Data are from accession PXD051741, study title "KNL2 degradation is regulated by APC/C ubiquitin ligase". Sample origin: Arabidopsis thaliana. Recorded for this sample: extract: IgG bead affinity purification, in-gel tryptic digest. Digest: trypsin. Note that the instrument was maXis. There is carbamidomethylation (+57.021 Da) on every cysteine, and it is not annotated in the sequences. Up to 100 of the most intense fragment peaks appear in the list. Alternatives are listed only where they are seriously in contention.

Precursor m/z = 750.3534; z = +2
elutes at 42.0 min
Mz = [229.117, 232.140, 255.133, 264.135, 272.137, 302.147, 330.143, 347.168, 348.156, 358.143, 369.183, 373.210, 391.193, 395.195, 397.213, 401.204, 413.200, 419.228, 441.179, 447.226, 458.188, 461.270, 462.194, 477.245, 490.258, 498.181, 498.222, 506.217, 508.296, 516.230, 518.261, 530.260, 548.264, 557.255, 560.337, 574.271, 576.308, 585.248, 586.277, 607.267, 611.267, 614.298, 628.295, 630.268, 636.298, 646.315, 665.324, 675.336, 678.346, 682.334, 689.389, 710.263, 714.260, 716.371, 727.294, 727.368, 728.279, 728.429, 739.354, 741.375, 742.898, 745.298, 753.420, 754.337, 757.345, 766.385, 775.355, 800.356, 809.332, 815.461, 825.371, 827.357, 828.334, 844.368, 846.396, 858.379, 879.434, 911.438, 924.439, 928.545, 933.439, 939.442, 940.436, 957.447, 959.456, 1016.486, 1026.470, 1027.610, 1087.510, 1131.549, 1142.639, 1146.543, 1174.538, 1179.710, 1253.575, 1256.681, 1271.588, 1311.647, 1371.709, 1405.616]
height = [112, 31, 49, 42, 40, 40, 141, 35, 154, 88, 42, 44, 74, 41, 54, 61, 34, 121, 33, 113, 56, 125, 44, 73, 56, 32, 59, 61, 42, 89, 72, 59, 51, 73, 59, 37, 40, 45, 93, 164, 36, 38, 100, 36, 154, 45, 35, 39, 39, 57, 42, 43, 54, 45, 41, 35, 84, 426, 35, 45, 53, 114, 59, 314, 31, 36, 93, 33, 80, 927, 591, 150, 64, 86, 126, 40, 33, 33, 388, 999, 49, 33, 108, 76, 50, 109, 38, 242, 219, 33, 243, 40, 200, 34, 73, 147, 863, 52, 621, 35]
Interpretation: (+26.02)-TTPSYVAFTDSER
Confidence in the match: 0.80
Lower-ranked matches: none
Measured neutral mass: 1498.692 Da
Peak labels: 391.19 = y_3+, 506.22 = y_4+, 607.27 = y_5+, 754.34 = y_6+, 825.37 = y_7+, 924.44 = y_8+, 1087.51 = y_9+, 1174.54 = y_10+, 1271.59 = y_11+, 636.30 = y_11++, 229.12 = b_2+, 413.20 = b_4+, 675.34 = b_6+, 1253.58 = y_11-H2O+, 395.20 = b_4-H2O+, 330.14 = int(PSY-H2O), 348.16 = int(PSY), 419.23 = int(VAFT), 447.23 = int(PSYV), 518.26 = int(PSYVA), 665.32 = int(PSYVAF)